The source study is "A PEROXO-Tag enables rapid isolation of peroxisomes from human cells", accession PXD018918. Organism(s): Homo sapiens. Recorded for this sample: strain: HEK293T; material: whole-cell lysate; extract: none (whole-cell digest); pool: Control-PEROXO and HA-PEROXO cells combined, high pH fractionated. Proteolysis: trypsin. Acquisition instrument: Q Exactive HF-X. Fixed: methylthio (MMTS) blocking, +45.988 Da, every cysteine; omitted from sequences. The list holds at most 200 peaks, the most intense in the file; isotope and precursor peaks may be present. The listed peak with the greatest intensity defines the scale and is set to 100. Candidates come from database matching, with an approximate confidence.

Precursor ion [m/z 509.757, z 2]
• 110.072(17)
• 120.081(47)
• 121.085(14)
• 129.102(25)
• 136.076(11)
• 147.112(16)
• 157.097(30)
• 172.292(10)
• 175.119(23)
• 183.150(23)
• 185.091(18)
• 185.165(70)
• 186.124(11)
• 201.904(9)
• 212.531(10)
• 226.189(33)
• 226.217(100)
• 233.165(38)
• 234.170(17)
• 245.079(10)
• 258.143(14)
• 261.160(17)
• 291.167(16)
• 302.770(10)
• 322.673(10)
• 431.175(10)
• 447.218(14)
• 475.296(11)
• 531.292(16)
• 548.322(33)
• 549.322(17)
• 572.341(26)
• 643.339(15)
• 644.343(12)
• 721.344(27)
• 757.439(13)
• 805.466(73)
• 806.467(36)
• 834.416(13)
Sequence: SPICPALSGK
Confidence: 99%
Formula: C43H75N11O13S2
Cleavages seen: 6 of 9
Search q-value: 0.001
Measured neutral mass: 1017.499 Da
Annotation:
y1-H2O: 129.102
y1: 147.112
a2: 157.097
b2: 185.091
y2-H2O: 186.124
y3: 291.167
y5: 475.296
y6: 572.341
y7: 721.344
y8: 834.416